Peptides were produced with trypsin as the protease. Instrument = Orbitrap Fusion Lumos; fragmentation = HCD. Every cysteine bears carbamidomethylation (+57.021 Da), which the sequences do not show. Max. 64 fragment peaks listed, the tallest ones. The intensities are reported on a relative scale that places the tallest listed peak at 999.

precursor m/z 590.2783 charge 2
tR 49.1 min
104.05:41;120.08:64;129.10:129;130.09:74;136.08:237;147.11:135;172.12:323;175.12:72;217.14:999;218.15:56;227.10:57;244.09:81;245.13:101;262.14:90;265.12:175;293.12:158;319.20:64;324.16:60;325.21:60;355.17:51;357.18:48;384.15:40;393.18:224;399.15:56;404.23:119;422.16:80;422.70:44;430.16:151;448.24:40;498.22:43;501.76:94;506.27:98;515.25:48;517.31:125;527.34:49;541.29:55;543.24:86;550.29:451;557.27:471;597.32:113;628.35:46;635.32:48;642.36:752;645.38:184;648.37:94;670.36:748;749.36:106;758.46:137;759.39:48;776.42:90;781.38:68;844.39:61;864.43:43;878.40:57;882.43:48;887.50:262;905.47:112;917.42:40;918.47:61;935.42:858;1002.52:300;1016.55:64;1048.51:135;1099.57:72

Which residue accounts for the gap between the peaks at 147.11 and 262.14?
Taking the difference yields 115.03, in agreement with aspartate (D), residue mass 115.03.

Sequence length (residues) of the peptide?
Its length is 10 residues.

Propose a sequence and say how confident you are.
MIGENEIMDK (confidence 0.99)

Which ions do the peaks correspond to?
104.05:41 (M immonium);120.08:64 (none);129.10:129 (y1-18);130.09:74 (y1-17);136.08:237 (none);147.11:135 (y1);172.12:323 (none);175.12:72 (none);217.14:999 (a2);218.15:56 (none);227.10:57 (none);244.09:81 (none);245.13:101 (b2);262.14:90 (y2);265.12:175 (none);293.12:158 (none);319.20:64 (none);324.16:60 (none);325.21:60 (none);355.17:51 (none);357.18:48 (internal NEI);384.15:40 (none);393.18:224 (y3);399.15:56 (none);404.23:119 (none);422.16:80 (none);422.70:44 (none);430.16:151 (internal GENE);448.24:40 (none);498.22:43 (none);501.76:94 (none);506.27:98 (y4);515.25:48 (none);517.31:125 (none);527.34:49 (none);541.29:55 (none);543.24:86 (none);550.29:451 (none);557.27:471 (none);597.32:113 (none);628.35:46 (none);635.32:48 (y5);642.36:752 (none);645.38:184 (none);648.37:94 (none);670.36:748 (none);749.36:106 (y6);758.46:137 (none);759.39:48 (none);776.42:90 (none);781.38:68 (none);844.39:61 (none);864.43:43 (none);878.40:57 (y7);882.43:48 (none);887.50:262 (none);905.47:112 (none);917.42:40 (y8-18);918.47:61 (none);935.42:858 (y8);1002.52:300 (none);1016.55:64 (none);1048.51:135 (y9);1099.57:72 (none)
Likely co-fragmented peptide: DREVGIPPEQSLETAK [z=3] - y2 218.15, y3 319.20, y4 448.24, b5 557.27, y6 648.37, b6 670.36, y7 776.42, y8 905.47, y9 1002.52, y10 1099.57